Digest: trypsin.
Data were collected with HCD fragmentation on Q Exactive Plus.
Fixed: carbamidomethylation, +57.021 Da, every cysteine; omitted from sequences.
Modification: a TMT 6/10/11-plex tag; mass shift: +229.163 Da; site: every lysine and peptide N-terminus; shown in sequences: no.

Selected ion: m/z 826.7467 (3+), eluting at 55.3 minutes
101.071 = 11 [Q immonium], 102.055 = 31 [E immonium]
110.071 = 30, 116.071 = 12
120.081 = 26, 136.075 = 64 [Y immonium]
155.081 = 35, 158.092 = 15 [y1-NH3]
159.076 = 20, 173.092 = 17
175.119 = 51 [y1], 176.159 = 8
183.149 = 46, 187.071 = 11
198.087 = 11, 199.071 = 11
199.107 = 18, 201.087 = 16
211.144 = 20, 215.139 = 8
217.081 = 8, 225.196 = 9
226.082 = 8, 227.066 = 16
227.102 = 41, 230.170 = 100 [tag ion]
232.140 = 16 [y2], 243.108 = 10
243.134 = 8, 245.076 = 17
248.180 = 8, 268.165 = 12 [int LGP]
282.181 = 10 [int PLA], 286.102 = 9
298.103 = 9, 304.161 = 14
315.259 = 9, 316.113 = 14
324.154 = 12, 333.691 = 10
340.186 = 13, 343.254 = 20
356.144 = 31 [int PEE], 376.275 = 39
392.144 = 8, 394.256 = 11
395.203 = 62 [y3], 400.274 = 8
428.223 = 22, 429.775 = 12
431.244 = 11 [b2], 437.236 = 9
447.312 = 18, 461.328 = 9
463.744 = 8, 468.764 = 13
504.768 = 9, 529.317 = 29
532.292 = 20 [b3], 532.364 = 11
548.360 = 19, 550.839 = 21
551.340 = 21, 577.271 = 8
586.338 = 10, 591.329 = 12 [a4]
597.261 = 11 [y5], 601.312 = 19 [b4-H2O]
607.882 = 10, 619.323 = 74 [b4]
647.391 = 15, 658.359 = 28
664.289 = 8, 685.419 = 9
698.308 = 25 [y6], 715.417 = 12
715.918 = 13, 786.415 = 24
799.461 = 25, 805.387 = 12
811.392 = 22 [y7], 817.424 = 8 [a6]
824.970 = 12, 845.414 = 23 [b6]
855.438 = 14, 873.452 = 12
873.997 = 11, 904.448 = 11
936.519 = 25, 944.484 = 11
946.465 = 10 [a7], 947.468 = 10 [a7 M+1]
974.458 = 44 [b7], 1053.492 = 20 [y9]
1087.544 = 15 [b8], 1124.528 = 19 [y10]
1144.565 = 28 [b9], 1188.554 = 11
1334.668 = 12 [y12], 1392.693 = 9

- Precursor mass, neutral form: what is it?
  Mass (neutral) 2477.218 Da, computed as (m/z − 1.00728) × 3.

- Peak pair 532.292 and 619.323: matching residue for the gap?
  The residue matching the gap of 87.031 is serine (S), residue mass 87.032.

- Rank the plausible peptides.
  #1 SNTSPEELGPLANQLTSDYGR | 99%

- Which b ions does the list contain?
  b2, b3, b4, b6, b7, b8 and b9.